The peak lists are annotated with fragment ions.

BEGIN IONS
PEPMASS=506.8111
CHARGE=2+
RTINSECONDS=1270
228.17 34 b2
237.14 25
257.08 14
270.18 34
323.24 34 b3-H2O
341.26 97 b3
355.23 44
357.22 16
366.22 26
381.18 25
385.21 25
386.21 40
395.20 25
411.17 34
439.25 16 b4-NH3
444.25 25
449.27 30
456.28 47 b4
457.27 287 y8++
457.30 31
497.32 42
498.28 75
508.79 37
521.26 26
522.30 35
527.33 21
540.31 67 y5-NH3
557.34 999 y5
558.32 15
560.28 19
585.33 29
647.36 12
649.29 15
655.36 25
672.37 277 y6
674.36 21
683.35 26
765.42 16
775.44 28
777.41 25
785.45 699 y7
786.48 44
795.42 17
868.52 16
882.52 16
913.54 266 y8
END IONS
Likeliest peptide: VKIDPSVVR
Match probability: 0.99
Modifications: none
Chemical formula: C45H81N13O13
Calculated monoisotopic mass: 1011.6077 Da
Precursor error: -0.0 ppm
Intensity explained: 75%
Bond coverage: 4 of 8
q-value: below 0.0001
Protein match: Histidine--tRNA ligase (hisS, Q579Q8)
Position in protein: 292-300
Protein's organism: Brucella abortus
Measured neutral mass: 1011.608 Da
Residues the ladder does not order: P5-R9

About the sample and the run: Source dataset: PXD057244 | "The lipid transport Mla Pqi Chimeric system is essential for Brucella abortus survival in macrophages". Species of origin: Brucella abortus. Sample details: material: cell lysate; extract: Strep-tag affinity pull-down of MpcA (MagStrep XT beads). Cleaved with trypsin. For these measurements the instrument was timsTOF Pro.